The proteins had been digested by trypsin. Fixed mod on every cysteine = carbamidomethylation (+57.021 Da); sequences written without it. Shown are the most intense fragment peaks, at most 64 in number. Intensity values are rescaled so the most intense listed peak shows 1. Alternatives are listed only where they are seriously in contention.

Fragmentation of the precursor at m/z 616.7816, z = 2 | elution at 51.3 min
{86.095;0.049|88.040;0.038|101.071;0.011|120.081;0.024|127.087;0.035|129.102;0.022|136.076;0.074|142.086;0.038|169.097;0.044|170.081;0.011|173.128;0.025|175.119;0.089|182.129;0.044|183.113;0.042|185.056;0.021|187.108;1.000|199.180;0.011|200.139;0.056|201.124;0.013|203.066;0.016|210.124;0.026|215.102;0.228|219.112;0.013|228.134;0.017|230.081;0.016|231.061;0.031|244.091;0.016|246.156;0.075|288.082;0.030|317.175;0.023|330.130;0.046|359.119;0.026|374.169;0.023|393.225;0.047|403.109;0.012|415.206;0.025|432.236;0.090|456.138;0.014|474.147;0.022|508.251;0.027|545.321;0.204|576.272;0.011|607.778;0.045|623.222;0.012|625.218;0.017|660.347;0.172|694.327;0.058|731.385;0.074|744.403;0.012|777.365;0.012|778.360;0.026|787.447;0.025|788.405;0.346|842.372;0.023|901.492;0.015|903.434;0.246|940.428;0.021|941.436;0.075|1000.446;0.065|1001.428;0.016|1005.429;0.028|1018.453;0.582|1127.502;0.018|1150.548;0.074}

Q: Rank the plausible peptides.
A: DVDDGADLWAR
ID confidence: near certain, 99%

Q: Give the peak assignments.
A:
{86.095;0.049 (imm(L/I))|88.040;0.038 (a1+)|101.071;0.011 (unassigned)|120.081;0.024 (unassigned)|127.087;0.035 (unassigned)|129.102;0.022 (unassigned)|136.076;0.074 (unassigned)|142.086;0.038 (unassigned)|169.097;0.044 (unassigned)|170.081;0.011 (unassigned)|173.128;0.025 (unassigned)|175.119;0.089 (y1+)|182.129;0.044 (unassigned)|183.113;0.042 (unassigned)|185.056;0.021 (unassigned)|187.108;1.000 (a2+)|199.180;0.011 (unassigned)|200.139;0.056 (unassigned)|201.124;0.013 (unassigned)|203.066;0.016 (int. DD-CO)|210.124;0.026 (unassigned)|215.102;0.228 (b2+)|219.112;0.013 (unassigned)|228.134;0.017 (unassigned)|230.081;0.016 (unassigned)|231.061;0.031 (int. DD)|244.091;0.016 (int. DGA)|246.156;0.075 (y2+)|288.082;0.030 (int. DDG)|317.175;0.023 (unassigned)|330.130;0.046 (b3+)|359.119;0.026 (int. DDGA)|374.169;0.023 (unassigned)|393.225;0.047 (unassigned)|403.109;0.012 (unassigned)|415.206;0.025 (y3-NH3+)|432.236;0.090 (y3+)|456.138;0.014 (unassigned)|474.147;0.022 (unassigned)|508.251;0.027 (unassigned)|545.321;0.204 (y4+)|576.272;0.011 (unassigned)|607.778;0.045 (precursor-H2O++)|623.222;0.012 (unassigned)|625.218;0.017 (unassigned)|660.347;0.172 (y5+)|694.327;0.058 (unassigned)|731.385;0.074 (y6+)|744.403;0.012 (unassigned)|777.365;0.012 (unassigned)|778.360;0.026 (unassigned)|787.447;0.025 (unassigned)|788.405;0.346 (y7+)|842.372;0.023 (unassigned)|901.492;0.015 (unassigned)|903.434;0.246 (y8+)|940.428;0.021 (unassigned)|941.436;0.075 (unassigned)|1000.446;0.065 (y9-H2O+)|1001.428;0.016 (y9-NH3+)|1005.429;0.028 (unassigned)|1018.453;0.582 (y9+)|1127.502;0.018 (unassigned)|1150.548;0.074 (unassigned)}

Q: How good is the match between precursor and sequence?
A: A theoretical m/z of 616.7807 puts the error at +1.4 ppm.